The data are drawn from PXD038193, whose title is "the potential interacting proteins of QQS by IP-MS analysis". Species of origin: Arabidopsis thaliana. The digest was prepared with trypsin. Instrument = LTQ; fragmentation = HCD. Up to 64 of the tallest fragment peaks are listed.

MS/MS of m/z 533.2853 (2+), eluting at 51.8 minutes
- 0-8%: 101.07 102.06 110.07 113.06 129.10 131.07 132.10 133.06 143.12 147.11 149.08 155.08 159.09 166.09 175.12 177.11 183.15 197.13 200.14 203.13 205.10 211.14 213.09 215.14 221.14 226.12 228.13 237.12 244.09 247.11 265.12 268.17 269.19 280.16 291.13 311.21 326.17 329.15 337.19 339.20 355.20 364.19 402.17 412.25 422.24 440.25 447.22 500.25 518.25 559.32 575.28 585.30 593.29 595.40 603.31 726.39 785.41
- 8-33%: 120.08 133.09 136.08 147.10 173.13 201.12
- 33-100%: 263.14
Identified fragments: 120.08 [immonium F]; 136.08 [immonium Y]; 155.08 [internal-GP]; 166.09 [y_1]; 173.13 [a_2]; 183.15 [internal-PL-CO]; 201.12 [b_2]; 211.14 [internal-PL]; 226.12 [internal-AGP]; 237.12 [internal-YT-CO]; 247.11 [internal-YT-H2O]; 263.14 [y_2]; 265.12 [internal-YT]; 268.17 [internal-GPL]; 339.20 [internal-AGPL]; 364.19 [b_3]; 447.22 [b_4-H2O]; 518.25 [b_5-H2O]; 575.28 [b_6-H2O]; 593.29 [b_6]
Assignment: SLYTAGPLPF 98%
PTMs: none
Calculated monoisotopic mass: 1064.5542 Da
Intensity explained: 63%
Cleavages seen: 5 of 9
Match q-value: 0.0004
Neutral mass: 1064.556 Da
Specificity: one end was not made by the enzyme